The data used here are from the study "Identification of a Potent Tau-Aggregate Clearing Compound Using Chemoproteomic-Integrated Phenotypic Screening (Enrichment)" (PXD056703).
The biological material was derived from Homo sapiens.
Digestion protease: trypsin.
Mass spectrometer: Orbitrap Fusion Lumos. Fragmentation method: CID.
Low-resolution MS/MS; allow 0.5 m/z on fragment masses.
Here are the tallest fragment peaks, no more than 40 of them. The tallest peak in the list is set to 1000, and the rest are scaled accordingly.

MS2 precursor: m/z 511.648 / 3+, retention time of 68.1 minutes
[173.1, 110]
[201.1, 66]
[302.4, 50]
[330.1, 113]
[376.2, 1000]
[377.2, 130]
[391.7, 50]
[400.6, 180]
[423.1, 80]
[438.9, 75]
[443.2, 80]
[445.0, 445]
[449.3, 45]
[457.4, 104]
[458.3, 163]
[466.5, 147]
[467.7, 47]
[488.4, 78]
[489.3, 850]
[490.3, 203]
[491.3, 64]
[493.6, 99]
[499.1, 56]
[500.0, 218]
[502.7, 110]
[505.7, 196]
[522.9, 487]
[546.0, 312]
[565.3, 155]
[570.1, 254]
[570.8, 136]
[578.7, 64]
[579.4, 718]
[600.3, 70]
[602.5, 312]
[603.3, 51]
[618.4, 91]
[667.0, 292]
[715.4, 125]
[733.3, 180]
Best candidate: SIEIK[TMT6plex]DELK[TMT6plex]
Match confidence: very strong, 99%
Modifications: a TMT 6/10/11-plex tag on K5 and a TMT 6/10/11-plex tag on K9
Chemical formula: C63[13C]8H123N13[15N]2O21
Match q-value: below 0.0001
Protein: UPF0461 protein C5orf24 (C5orf24, Q7Z6I8)
Protein positions: 71-79
Organism: Homo sapiens
Measured neutral mass: 1531.922 Da
Stretches of unproven order: S1-I2
Fragment annotation:
y1: 376.2
y2: 489.3
y3: 618.4
y4: 733.3
y5^2: 546.0
y6^2: 602.5
y7^2: 667.0
y7^3: 445.0
b2: 201.1
b3: 330.1
b4: 443.2
b5^2: 400.6
b6^2: 458.3
b7^2: 522.9
b8^2: 579.4
y3-H2O: 600.3
b5-H2O^2: 391.7
b6-H2O^2: 449.3
a2: 173.1
precursor-H2O^3: 505.7
y1 isotope: 377.2
y2 isotope: 490.3